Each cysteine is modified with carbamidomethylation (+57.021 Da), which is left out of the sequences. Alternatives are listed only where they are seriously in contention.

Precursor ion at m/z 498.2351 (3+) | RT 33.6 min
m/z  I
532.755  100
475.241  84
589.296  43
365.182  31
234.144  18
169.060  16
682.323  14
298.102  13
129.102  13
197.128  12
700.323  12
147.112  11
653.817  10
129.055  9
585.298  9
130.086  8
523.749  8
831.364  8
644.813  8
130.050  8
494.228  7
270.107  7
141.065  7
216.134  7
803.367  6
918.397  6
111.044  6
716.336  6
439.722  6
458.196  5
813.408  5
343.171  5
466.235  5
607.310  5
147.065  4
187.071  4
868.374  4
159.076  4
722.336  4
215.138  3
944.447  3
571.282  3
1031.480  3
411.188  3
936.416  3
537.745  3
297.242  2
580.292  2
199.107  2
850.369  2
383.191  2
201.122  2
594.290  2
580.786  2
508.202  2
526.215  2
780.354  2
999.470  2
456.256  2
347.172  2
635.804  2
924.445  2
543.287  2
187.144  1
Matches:
  EGELDARDLEMSK 99%
Modifications: none | Calculated monoisotopic mass: 1491.6875 Da | Error: -2.7 ppm | From protein: Sororin (CDCA5, Q96FF9) | Location: 128-140 | Protein's organism: Homo sapiens | Order not fixed by the main ion series: none
Matched peaks: y1-18 at 129.102, y1-17 at 130.086, y1 at 147.112, a2 at 159.076, b2-18 at 169.060, b2 at 187.071, y2-18 at 216.134, y2 at 234.144, b3-18 at 298.102, int(DAR) at 343.171, y3-18 at 347.172, y3 at 365.182, b4-18 at 411.188, y7^2+ at 439.722, int(LDAR) at 456.256, int(DARD) at 458.196, y8-18^2+ at 466.235, y8^2+ at 475.241, y4 at 494.228, y9-18^2+ at 523.749, b5-18 at 526.215, y9^2+ at 532.755, y10-18^2+ at 580.292, y10-17^2+ at 580.786, y10^2+ at 589.296, y5 at 607.310, y11-18^2+ at 644.813, y11^2+ at 653.817, y12^2+ at 682.323, y6 at 722.336, b8-18 at 868.374, b9 at 999.470

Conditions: Species of origin: Homo sapiens. Peptides were produced with trypsin as the protease. Peptide fragmentation: HCD.